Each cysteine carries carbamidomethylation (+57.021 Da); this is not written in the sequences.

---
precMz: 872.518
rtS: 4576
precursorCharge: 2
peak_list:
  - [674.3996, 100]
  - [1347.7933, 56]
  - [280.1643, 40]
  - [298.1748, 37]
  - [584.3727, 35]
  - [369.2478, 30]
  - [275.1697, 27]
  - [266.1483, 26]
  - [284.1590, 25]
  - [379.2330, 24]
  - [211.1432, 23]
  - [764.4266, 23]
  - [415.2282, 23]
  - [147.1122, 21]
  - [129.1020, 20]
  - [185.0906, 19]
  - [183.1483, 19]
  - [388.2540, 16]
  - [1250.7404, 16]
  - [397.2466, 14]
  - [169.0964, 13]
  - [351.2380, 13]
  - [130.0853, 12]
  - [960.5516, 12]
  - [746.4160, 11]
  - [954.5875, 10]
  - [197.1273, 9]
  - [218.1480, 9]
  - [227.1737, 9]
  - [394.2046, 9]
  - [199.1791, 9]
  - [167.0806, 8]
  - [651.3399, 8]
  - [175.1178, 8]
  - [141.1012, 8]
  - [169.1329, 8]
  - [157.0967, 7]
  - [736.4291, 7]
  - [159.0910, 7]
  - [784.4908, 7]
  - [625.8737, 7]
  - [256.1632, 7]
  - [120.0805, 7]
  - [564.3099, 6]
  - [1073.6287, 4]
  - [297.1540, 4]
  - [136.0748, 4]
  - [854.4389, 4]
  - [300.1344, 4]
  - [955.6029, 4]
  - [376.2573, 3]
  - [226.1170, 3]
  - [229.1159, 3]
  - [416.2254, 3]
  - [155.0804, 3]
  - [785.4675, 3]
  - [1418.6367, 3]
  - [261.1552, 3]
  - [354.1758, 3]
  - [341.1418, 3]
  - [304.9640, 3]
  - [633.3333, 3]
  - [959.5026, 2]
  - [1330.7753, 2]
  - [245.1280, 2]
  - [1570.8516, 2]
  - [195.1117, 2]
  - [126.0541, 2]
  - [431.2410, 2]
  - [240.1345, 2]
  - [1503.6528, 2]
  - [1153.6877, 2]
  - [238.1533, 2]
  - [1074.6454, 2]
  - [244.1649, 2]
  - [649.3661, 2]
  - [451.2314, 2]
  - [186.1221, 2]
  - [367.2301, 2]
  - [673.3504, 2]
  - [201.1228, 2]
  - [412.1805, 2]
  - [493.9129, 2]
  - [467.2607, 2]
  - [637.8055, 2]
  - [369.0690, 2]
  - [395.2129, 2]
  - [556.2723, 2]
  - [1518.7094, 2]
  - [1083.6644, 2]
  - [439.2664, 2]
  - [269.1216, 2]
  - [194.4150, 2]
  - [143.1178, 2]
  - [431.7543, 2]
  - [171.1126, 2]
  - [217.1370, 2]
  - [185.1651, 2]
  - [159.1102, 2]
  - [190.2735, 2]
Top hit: LPSVPPAQGLSIPVIGAK
Match probability: 0.99
PTMs: none | Elemental formula: C81H138N20O22 | Backbone bonds with an ion: 12 of 17 | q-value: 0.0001 | From protein: Poly(A) polymerase gamma (Papolg, Q6PCL9) | Location: 576-593
Peak labels:
m/z 147.1122: y1
m/z 218.1480: y2
m/z 275.1697: y3
m/z 388.2540: y4
m/z 584.3727: y6
m/z 784.4908: y8
m/z 954.5875: y10
m/z 1153.6877: y12
m/z 1250.7404: y13
m/z 625.8737: y13(2+)
m/z 1347.7933: y14
m/z 674.3996: y14(2+)
m/z 211.1432: b2
m/z 298.1748: b3
m/z 397.2466: b4
m/z 960.5516: b10
m/z 129.1020: y1-H2O
m/z 130.0853: y1-NH3
m/z 201.1228: y2-NH3
m/z 1330.7753: y14-NH3
m/z 280.1643: b3-H2O
m/z 379.2330: b4-H2O
m/z 183.1483: a2
m/z 369.2478: a4
m/z 141.1012: internal-PA-CO
m/z 143.1178: internal-GL-CO
m/z 157.0967: internal-PS-CO
m/z 167.0806: internal-PS-H2O
m/z 169.0964: internal-PA
m/z 169.1329: internal-VP-CO
m/z 171.1126: internal-GL
m/z 185.0906: internal-PS
m/z 195.1117: internal-PP
m/z 197.1273: internal-VP
m/z 266.1483: internal-PPA
m/z 284.1590: internal-PSV
m/z 297.1540: internal-PAQ
m/z 354.1758: internal-PAQG
m/z 367.2301: internal-PVIG
m/z 394.2046: internal-PPAQ
m/z 451.2314: internal-PPAQG
m/z 467.2607: internal-PAQGL
m/z 564.3099: internal-PPAQGL

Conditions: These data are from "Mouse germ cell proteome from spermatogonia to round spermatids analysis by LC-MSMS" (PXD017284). The biological material was derived from Mus musculus. Sample details: material: male germ cells; fraction: fraction 5. The proteins had been digested by trypsin. The measurements used Q Exactive HF as the mass spectrometer and HCD for fragmentation.